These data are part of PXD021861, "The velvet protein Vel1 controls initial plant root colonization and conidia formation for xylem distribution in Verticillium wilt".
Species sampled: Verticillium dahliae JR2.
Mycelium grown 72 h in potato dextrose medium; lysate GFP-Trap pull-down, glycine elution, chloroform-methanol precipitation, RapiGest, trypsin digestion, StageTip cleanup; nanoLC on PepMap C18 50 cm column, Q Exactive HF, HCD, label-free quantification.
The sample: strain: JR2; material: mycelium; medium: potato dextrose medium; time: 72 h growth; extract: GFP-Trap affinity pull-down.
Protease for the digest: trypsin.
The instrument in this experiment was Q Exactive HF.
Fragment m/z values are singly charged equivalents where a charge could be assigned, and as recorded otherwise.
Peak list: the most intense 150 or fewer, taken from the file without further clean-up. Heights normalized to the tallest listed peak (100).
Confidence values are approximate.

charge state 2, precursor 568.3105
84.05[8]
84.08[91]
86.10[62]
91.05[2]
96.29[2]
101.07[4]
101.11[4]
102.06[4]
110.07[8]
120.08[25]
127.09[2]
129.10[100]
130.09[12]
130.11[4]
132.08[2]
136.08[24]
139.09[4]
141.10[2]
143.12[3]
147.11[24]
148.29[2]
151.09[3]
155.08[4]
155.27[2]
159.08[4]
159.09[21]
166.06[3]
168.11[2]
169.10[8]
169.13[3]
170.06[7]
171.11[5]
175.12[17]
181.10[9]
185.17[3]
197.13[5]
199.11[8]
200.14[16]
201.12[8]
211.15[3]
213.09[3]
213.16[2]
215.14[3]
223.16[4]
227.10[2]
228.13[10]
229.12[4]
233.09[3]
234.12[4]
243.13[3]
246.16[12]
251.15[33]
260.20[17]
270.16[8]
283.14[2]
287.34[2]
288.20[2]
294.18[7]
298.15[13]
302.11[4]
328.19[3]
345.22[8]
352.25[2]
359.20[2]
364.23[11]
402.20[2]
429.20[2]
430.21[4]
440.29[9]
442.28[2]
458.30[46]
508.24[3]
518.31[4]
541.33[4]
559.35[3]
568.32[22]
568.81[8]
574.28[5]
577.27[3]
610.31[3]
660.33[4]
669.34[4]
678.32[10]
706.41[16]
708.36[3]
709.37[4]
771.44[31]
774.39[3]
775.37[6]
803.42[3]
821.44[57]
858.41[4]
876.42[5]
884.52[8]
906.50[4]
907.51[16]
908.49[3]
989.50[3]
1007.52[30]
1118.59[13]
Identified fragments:
mz,ion
129.10,y1-H2O
84.08,Imm-K-NH3
86.10,Imm-L/I
821.44,y7
458.30,y4
1007.52,y8
120.08,Imm-F
147.11,y1
159.09,Imm-W
260.20,y2
706.41,y6
298.15,b2-NH3
130.09,y1-NH3
678.32,b5
440.29,y4-H2O
775.37,b6
876.42,b7
858.41,b7-H2O
101.11,a1
541.33,y5-H2O
130.11,y1-H2O M+1
430.21,b3
559.35,y5
989.50,b8
577.27,b4
803.42,y7-H2O
Peptide: KWDFTPTLK (99%)
Chemical formula: C55H82N12O14 | Theoretical neutral mass: 1134.6073 Da | Mass error: -0.8 ppm | Bonds covered: 8 of 8 | Order not fixed by the main ion series: none